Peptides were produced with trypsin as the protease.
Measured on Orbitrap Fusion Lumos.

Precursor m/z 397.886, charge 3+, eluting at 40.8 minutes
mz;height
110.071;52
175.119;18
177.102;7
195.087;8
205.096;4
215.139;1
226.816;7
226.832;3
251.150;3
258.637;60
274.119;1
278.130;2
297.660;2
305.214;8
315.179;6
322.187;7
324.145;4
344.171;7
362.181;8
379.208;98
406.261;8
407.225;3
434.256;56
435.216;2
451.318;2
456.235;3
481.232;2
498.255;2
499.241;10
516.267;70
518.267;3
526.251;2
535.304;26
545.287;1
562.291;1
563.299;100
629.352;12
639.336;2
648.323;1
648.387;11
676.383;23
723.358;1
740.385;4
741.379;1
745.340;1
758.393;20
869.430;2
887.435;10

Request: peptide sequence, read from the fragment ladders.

In neutral form, the 3+ precursor at m/z 397.886 has a mass of 1190.636 Da.

Start at 19.018 (water plus a proton) and follow the y series from the C-terminus:
y1 175.119: +156.101 = R
y2 322.187: +147.068 = F
y3 379.208: +57.021 = G
y4 516.267: +137.059 = H
y5 629.352: +113.085 = L/I
y6 758.393: +129.041 = E
From the final y ion to the whole peptide (MH+): 433.25 = E with the terminal +304.21

b series (read from the N-terminus; start 1.007, a proton):
b1 434.256: +433.249 = E with the terminal +304.21
b2 563.299: +129.043 = E
b3 676.383: +113.084 = L/I

The matched sequence, [+304.2071]-EEIHGFR, has a theoretical mass of 1190.637 Da. These steps cannot tell L from I.

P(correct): 0.99
Assignments: {"110.071": "H immonium", "175.119": "y1", "177.102": "internal GF-CO", "195.087": "internal HG", "205.096": "internal GF", "251.150": "internal IH", "258.637": "y4++", "305.214": "cleaved tag", "315.179": "y5++", "322.187": "y2", "362.181": "y3-NH3", "379.208": "y3", "406.261": "a1", "407.225": "b4++", "434.256": "b1", "498.255": "y4-H2O", "499.241": "y4-NH3", "516.267": "y4", "535.304": "a2", "545.287": "b2-H2O", "563.299": "b2", "629.352": "y5", "648.387": "a3", "676.383": "b3", "740.385": "y6-H2O", "758.393": "y6"}